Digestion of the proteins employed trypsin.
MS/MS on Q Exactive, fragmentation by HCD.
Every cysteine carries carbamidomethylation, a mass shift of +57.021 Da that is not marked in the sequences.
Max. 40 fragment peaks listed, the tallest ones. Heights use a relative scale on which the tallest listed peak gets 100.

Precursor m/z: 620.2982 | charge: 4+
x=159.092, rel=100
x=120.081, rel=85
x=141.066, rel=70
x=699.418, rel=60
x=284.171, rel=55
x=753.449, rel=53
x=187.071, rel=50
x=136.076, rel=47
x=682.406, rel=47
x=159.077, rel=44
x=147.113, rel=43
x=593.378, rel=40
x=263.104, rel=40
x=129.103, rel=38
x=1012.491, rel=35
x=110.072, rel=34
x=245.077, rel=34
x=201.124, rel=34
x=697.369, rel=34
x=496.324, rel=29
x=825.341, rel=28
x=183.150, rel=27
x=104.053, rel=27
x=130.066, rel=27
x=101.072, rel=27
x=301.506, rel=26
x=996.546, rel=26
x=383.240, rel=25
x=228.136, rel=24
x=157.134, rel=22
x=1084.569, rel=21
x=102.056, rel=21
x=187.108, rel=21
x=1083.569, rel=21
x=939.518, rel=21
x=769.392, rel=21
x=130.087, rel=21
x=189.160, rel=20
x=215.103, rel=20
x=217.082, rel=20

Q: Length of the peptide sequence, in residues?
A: Residues: 22.

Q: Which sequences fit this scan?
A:
1. ADADDHLSVQVDESGWAWLVHK [0.99]

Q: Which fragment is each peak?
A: 147.113: y1 +K, 284.171: y2 +H, 383.240: y3 +V, 496.324: y4 +L, 682.406: y5 +W, 228.136: y5 3+, 753.449: y6 +A, 939.518: y7 +W, 996.546: y8 +G, 1083.569: y9 +S, 187.071: b2 +AD, 825.341: b8, 129.103: y1-H2O, 130.087: y1-NH3, 159.077: a2, 187.108: SV internal, 201.124: LS internal, 215.103: VD internal, 217.082: ES internal, 245.077: DE internal, 101.072: imm(Q), 102.056: imm(E), 110.072: imm(H), 159.092: imm(W), 1084.569: y9 isotope

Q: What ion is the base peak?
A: The ion at m/z 159.092 is imm(W), corresponding to the immonium ion of tryptophan.

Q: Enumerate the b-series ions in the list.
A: b2 and b8.